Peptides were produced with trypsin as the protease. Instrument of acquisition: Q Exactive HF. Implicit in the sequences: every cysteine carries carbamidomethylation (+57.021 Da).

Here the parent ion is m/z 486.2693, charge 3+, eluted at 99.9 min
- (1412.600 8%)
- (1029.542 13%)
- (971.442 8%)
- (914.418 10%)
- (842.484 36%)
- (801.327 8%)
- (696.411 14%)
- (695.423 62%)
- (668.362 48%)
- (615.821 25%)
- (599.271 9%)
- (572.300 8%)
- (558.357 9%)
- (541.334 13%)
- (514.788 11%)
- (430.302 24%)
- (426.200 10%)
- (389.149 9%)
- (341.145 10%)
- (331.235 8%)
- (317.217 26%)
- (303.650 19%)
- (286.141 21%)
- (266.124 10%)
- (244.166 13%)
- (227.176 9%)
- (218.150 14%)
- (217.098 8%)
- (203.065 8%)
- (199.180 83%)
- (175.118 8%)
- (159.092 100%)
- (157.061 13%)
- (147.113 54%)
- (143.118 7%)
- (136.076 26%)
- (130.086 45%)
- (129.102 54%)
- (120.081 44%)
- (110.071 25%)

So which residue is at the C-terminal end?
K (lysine).

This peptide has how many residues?
The peptide has 12 residues.

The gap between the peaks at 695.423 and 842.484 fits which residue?
The step is 147.061; phenylalanine (F) has residue mass 147.068 and matches it.

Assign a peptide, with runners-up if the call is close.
{"LLSDWFHQIGLK": "99%"}

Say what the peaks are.
imm(H) at 110.071, imm(F) at 120.081, y1-H2O at 129.102, y1-NH3 at 130.086, y1 at 147.113, imm(W) at 159.092, a2 at 199.180, internal SD at 203.065, b2 at 227.176, internal HQ at 266.124, y3 at 317.217, y4 at 430.302, y8++ at 514.788, y5-NH3 at 541.334, y5 at 558.357, y9++ at 572.300, internal WFHQ at 599.271, y10++ at 615.821, y6 at 695.423, y7 at 842.484